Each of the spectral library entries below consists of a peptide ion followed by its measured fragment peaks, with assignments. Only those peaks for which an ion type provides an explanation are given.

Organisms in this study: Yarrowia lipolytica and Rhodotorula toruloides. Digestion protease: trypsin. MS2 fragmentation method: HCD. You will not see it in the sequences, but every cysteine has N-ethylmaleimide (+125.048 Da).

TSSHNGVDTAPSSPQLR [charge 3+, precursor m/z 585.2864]
- 110.071 | 2% = imm(H)
- 129.101 | 2% = int. GV-CO
- 157.096 | 4% = int. GV
- 175.118 | 5% = y1+
- 185.091 | 3% = int. PS
- 189.086 | 2% = b2+
- 226.118 | 2% = int. PQ
- 291.671 | 3% = y5-H2O++
- 392.718 | 44% = y7++
- 399.673 | 5% = b8++
- 441.190 | 12% = b9-H2O++
- 450.196 | 11% = b9++
- 476.709 | 7% = b10-H2O++
- 513.313 | 11% = y4+
- 527.225 | 2% = b5+
- 600.345 | 10% = y5+
- 683.310 | 8% = b7+
- 687.377 | 22% = y6+
- 766.415 | 3% = y7-H2O+
- 780.326 | 2% = b8-H2O+
- 784.430 | 100% = y7+
- 798.336 | 9% = b8+
- 881.374 | 11% = b9-H2O+
- 899.390 | 6% = b9+
- 952.412 | 10% = b10-H2O+
- 970.424 | 19% = b10+
Est. probability: 99%